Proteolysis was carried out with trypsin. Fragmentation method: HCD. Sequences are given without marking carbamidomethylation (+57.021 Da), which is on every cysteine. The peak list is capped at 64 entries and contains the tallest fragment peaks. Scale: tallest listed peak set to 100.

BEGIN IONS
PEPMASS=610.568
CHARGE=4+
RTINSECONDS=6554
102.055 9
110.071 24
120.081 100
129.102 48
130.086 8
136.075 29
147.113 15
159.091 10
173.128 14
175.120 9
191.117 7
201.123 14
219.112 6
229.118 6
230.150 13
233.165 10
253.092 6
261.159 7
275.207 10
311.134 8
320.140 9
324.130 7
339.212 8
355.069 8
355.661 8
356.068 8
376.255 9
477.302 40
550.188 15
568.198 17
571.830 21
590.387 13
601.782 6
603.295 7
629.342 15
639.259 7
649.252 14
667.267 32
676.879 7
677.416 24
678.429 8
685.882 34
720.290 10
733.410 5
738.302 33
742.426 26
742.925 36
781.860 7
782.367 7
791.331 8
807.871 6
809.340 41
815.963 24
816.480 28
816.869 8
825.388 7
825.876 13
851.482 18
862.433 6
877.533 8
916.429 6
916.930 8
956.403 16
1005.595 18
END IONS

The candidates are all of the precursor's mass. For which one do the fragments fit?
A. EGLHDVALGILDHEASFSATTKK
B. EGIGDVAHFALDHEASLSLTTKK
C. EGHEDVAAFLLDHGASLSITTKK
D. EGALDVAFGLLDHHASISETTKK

The answer is EGHEDVAAFLLDHGASLSITTKK, option C. Count of matched b and y ions: 6 for A, 10 for B, 23 for C and 4 for D.

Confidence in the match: secure, 99%
What each peak is: y_1+ (147.113), y_2+ (275.207), y_3+ (376.255), y_4+ (477.302), y_5+ (590.387), y_6+ (677.416), y_6++ (339.212), y_8+ (877.533), y_10+ (1005.595), y_11++ (571.830), y_12++ (629.342), y_13++ (685.882), y_14++ (742.426), y_15++ (815.963), y_16++ (851.482), b_3+ (324.130), b_5+ (568.198), b_6+ (667.267), b_7+ (738.302), b_8+ (809.340), b_9+ (956.403), b_15++ (781.860), b_16++ (825.388), y_1-H2O+ (129.102), y_1-NH3+ (130.086), y_4-H2O++ (230.150), y_13-H2O++ (676.879), y_14-H2O++ (733.410), b_5-H2O+ (550.188), b_6-H2O+ (649.252), b_7-H2O+ (720.290), b_8-H2O+ (791.331), b_18-H2O++ (916.429), a_1+ (102.055), SL-CO internal (173.128), AF-CO internal (191.117), SL internal (201.123), AF internal (219.112), LD internal (229.118), FL-CO internal (233.165), DH internal (253.092), FL internal (261.159), imm(H) (110.071), imm(F) (120.081), y_6+ iso1 (678.429), y_14++ iso1 (742.925), b_15++ iso1 (782.367), b_18-H2O++ iso1 (916.930)